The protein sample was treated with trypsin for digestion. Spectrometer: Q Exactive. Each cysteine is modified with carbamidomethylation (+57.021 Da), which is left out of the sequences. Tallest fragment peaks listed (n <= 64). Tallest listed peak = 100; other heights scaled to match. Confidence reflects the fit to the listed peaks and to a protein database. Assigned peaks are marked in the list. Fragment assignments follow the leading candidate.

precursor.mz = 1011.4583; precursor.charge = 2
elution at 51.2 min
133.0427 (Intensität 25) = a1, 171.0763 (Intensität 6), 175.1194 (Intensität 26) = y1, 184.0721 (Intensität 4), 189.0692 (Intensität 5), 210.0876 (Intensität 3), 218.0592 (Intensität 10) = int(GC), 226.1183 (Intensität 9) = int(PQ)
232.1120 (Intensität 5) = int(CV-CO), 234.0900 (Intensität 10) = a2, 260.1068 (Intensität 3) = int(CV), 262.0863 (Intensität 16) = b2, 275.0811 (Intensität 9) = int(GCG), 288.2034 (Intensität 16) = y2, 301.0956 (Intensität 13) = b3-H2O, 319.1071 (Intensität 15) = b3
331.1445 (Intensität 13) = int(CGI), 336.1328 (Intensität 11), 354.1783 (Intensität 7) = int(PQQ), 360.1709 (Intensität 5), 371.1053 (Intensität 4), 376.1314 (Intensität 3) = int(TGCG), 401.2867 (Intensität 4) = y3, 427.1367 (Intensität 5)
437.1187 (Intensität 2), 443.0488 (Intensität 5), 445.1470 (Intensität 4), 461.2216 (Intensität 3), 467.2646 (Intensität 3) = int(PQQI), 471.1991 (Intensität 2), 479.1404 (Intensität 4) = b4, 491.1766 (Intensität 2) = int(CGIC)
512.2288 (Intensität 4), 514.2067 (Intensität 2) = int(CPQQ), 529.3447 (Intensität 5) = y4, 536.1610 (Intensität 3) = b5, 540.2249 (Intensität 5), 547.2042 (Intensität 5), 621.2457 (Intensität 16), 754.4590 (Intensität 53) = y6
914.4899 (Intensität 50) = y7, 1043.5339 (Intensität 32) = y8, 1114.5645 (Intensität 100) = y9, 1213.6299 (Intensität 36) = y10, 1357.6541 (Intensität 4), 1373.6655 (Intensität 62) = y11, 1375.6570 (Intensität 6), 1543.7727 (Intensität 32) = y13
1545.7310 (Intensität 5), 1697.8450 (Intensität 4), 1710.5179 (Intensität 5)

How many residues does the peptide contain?
Residue count: 17.

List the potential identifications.
CTGCGICVAECPQQILR (prob. 99%)

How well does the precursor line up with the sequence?
Against the calculated m/z of 1011.4548, the error is +3.4 ppm.